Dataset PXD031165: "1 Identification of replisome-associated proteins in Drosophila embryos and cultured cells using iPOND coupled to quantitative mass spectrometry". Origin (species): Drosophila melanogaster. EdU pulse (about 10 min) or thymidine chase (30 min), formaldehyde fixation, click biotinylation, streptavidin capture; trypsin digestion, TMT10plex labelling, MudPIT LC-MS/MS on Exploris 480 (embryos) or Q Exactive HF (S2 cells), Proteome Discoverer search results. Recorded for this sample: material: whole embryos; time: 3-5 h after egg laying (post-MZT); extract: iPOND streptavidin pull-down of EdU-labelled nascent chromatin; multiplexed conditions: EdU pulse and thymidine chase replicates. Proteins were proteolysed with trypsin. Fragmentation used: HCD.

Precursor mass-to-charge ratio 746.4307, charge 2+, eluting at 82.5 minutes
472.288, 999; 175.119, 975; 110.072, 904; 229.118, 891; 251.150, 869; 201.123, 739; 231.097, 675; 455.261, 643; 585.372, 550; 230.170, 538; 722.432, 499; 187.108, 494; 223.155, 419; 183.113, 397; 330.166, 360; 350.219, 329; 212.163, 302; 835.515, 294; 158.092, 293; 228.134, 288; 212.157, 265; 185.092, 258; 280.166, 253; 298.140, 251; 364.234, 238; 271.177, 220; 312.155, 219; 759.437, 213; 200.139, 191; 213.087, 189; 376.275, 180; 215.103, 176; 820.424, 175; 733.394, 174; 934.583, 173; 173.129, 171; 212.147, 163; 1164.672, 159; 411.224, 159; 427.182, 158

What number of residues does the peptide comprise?
It has 13 residues.

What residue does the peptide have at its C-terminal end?
R = arginine.

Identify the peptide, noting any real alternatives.
#1 IDVTEVIHLPSIR (confidence 0.99)

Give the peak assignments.
472.288 (y4+), 175.119 (y1+), 110.072 (immonium H), 229.118 (b2+), 251.150 (int(IH)), 201.123 (a2+), 231.097 (int(TE)), 455.261 (y4-NH3+), 585.372 (y5+), 722.432 (y6+), 187.108 (int(DV-CO)), 223.155 (int(IH-CO)), 330.166 (int(VTE)), 350.219 (int(VIH)), 835.515 (y7+), 158.092 (y1-NH3+), 185.092 (int(PS)), 364.234 (int(IHL)), 271.177 (y2-NH3+), 312.155 (int(VTE-H2O)), 213.087 (int(TE-H2O)), 215.103 (int(DV)), 934.583 (y8+), 1164.672 (y10+), 411.224 (b4-H2O+)

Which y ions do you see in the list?
y1, y4, y5, y6, y7, y8 and y10.